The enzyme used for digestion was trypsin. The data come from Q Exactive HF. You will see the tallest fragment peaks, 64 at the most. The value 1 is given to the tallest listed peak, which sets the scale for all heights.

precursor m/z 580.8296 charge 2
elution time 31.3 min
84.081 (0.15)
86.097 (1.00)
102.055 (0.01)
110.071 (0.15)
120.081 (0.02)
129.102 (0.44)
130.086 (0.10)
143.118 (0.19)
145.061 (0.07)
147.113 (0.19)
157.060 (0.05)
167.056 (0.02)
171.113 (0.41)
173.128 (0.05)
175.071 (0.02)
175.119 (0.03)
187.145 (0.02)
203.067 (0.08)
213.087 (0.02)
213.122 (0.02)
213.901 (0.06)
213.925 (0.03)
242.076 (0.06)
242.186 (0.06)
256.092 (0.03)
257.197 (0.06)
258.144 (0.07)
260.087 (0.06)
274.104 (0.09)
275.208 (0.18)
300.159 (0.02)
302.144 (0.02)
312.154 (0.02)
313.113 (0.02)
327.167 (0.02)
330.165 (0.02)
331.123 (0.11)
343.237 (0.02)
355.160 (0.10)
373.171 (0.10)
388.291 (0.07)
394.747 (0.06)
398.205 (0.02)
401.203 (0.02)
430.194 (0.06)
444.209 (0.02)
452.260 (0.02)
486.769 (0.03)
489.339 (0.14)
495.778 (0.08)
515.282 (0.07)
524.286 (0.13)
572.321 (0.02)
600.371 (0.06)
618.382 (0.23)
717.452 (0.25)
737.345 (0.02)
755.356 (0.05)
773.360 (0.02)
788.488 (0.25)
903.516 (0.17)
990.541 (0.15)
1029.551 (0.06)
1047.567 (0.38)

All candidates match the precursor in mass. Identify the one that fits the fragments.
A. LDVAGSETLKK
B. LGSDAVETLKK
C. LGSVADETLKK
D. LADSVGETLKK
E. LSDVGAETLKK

B = LGSDAVETLKK. Count of matched b and y ions: 8 for A, 19 for B, 14 for C, 9 for D and 8 for E.

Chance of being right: 0.99
Fragment assignments:
imm. L/I 86.097
y1-H2O 129.102
b2 171.113
y10 1047.567
y7 788.488
y6 717.452
y5 618.382
y1 147.113
a2 143.118
y2 275.208
y8 903.516
imm. K-NH3 84.081
y9 990.541
y4 489.339
y10++ 524.286
internal-GSDA 331.123
b4 373.171
y1-NH3 130.086
b4-H2O 355.160
internal-SDA 274.104
y9++ 495.778
internal-SD 203.067
internal-GS 145.061
y3 388.291
y10-H2O++ 515.282
b3 258.144
internal-GSD 260.087
y5-H2O 600.371
internal-GSD-H2O 242.076
y7++ 394.747
y10-H2O 1029.551
internal-LK 242.186
y2-H2O 257.197
b8-H2O 755.356
y9-H2O++ 486.769
internal-SDA-H2O 256.092
y8++ 452.260
internal-VET 330.165
internal-SD-CO 175.071
internal-AVET 401.203
internal-VET-H2O 312.154
b5 444.209
b8 773.360
precursor-NH3++ 572.321
internal-TLK 343.237
imm. E 102.055